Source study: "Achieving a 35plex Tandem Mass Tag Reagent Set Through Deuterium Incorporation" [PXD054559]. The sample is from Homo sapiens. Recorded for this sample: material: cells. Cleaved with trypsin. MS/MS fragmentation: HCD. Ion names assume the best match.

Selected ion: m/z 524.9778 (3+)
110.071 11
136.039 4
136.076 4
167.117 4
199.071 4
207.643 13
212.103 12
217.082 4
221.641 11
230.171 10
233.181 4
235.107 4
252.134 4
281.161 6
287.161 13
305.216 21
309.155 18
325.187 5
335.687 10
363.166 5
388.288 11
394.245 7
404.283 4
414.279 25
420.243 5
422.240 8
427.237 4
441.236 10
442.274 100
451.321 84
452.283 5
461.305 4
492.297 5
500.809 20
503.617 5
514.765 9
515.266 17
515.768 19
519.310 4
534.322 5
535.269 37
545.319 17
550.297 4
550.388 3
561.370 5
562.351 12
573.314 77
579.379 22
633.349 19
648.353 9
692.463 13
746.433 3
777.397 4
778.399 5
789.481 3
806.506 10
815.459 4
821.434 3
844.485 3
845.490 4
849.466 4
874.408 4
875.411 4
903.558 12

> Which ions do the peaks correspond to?
- 451.321: y1
- 579.379: y2
- 692.463: y3
- 806.506: y4
- 903.558: y5
- 452.283: y5(2+)
- 500.809: y6(2+)
- 442.274: b1
- 221.641: b1(2+)
- 573.314: b2
- 287.161: b2(2+)
- 335.687: b3(2+)
- 441.236: b5(2+)
- 561.370: y2-18
- 562.351: y2-17
- 789.481: y4-17
- 492.297: y6-17(2+)
- 414.279: a1
- 545.319: a2
- 212.103: internal PN
- 309.155: internal PPN
- 325.187: internal PNL
- 422.240: internal PPNL
- 550.297: internal PPNLQ
- 110.071: imm H
- 305.216: cleaved tag

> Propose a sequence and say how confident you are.
  [TMTpro]-HMPPNLQK[TMTpro] (99%)

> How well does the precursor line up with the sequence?
The deviation from the calculated m/z of 524.9774 is +0.8 ppm.

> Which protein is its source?
DNA replication complex GINS protein SLD5 (GINS4, Q9BRT9), residues 148 to 155.

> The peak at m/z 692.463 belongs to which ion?
m/z 692.463 = y3; the last 3 residues (LQK), charge 1+.

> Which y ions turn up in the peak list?
y1, y2, y3, y4, y5 and y6.